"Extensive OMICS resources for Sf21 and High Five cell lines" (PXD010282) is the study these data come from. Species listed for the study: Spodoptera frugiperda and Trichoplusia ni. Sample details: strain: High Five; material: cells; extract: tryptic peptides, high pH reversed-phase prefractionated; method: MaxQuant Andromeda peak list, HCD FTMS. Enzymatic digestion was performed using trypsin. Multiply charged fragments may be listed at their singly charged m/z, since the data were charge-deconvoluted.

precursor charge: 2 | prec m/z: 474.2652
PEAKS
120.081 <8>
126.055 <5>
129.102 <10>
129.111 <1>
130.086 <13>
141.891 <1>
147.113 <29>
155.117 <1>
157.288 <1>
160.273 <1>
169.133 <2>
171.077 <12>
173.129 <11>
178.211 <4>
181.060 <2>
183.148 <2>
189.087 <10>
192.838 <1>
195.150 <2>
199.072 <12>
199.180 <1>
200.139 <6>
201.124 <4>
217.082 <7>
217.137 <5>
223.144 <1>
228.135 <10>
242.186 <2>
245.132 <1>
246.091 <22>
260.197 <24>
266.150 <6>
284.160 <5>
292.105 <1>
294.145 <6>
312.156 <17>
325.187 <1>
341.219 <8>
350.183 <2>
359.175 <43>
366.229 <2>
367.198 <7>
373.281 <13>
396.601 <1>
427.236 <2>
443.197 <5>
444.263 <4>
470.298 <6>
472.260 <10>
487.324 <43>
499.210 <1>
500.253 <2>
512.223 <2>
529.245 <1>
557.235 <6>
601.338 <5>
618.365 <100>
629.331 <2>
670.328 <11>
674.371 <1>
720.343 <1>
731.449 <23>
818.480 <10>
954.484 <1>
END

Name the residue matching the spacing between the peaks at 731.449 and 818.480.
It works out to 87.031, which fits serine (S) (residue mass 87.032).

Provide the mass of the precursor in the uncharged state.
Mass (neutral) 946.516 Da, computed as (m/z − 1.00728) × 2.

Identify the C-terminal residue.
Lysine (K)

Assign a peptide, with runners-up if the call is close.
ESIMNLIK
Assignment confidence: 99%

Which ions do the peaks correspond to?
129.102 -> y1-H2O; 130.086 -> y1-NH3; 147.113 -> y1; 173.129 -> internal SI-CO; 189.087 -> a2; 199.072 -> b2-H2O; 200.139 -> internal NL-CO; 201.124 -> internal SI; 217.082 -> b2; 217.137 -> internal IM-CO; 228.135 -> internal NL; 242.186 -> y2-H2O; 245.132 -> internal IM; 246.091 -> internal MN; 260.197 -> y2; 312.156 -> b3-H2O; 341.219 -> internal NLI; 359.175 -> internal IMN; 366.229 -> y6^2+; 373.281 -> y3; 443.197 -> b4-H2O; 470.298 -> y4-NH3; 472.260 -> internal IMNL; 487.324 -> y4; 557.235 -> b5-H2O; 601.338 -> y5-NH3; 618.365 -> y5; 670.328 -> b6-H2O; 731.449 -> y6; 818.480 -> y7